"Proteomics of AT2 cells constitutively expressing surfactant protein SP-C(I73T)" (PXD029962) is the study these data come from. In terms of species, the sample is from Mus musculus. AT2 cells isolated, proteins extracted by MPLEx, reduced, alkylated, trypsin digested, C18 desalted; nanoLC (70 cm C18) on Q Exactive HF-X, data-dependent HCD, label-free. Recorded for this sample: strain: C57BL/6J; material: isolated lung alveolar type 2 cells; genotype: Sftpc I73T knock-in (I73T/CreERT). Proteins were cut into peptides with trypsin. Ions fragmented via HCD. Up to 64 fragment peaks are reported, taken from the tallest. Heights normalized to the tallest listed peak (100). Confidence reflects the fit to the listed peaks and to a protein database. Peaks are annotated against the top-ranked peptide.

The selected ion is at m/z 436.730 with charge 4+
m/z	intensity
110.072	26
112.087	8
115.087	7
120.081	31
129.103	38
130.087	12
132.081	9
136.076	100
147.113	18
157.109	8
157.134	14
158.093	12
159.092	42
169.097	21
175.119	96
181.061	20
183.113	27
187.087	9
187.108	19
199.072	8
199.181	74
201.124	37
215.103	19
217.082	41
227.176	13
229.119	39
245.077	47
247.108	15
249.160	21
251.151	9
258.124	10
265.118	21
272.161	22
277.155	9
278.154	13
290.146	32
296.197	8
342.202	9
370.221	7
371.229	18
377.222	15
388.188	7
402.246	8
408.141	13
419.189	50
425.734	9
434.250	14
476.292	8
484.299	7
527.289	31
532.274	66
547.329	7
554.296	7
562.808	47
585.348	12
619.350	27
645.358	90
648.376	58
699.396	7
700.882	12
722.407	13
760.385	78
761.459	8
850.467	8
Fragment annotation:
* 110.072 = H immonium
* 112.087 = R-NH3 immonium
* 136.076 = Y immonium
* 157.109 = y1-H2O
* 158.093 = y1-NH3
* 159.092 = W immonium
* 175.119 = y1
* 187.108 = a2
* 215.103 = b2
* 272.161 = int(TGL)
* 370.221 = y6++
* 408.141 = int(DEY)
* 425.734 = y7-NH3++
* 434.250 = y7++
* 484.299 = y4-NH3
* 527.289 = y8++
* 554.296 = y9-NH3++
* 562.808 = y9++
* 585.348 = y5-NH3
* 619.350 = y10++
* 700.882 = y11++
* 722.407 = y6-NH3
* 850.467 = y7-NH3
Proposed sequence: VDEYLAWQHTGLRR
Assignment confidence: very strong
Modified residues: none | Formula: C78H118N24O22 | Intensity explained: 35% | Backbone bonds with an ion: 8 of 13 | From protein: Glutathione S-transferase theta-1 (Gstt1, Q64471) | Residues: 95-108 | Order not shown by the fragments: V1-D2, H9-R13